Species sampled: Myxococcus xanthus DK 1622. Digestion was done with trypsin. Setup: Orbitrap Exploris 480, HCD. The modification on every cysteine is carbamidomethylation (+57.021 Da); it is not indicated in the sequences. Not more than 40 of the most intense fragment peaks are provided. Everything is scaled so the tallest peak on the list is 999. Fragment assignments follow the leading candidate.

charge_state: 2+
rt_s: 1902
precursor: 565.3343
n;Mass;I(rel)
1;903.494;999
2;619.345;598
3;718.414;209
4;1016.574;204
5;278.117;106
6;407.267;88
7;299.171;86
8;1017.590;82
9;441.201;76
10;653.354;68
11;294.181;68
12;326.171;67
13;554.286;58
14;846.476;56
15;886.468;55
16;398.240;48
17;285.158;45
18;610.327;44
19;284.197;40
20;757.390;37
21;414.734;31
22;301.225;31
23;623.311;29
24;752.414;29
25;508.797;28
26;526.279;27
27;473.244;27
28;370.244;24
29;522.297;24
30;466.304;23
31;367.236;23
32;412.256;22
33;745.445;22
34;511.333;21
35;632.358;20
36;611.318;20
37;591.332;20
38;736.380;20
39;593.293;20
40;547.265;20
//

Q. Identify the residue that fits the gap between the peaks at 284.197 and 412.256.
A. The residue mass of glutamine (Q) is 128.059, which matches the gap of 128.059.

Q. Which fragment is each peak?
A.
284.20	b3
285.16	internal GQV
294.18	y2
299.17	internal LGQ
326.17	internal PDL
398.24	internal LGQV
407.27	y3
412.26	b4
414.73	y7-H2O++
473.24	internal PDLF
508.80	y9++
522.30	y4
619.35	y5
718.41	y6
846.48	y7
886.47	y8-NH3
903.49	y8
1016.57	y9

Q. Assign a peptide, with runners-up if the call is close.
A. ILGQVPDLFK (0.99)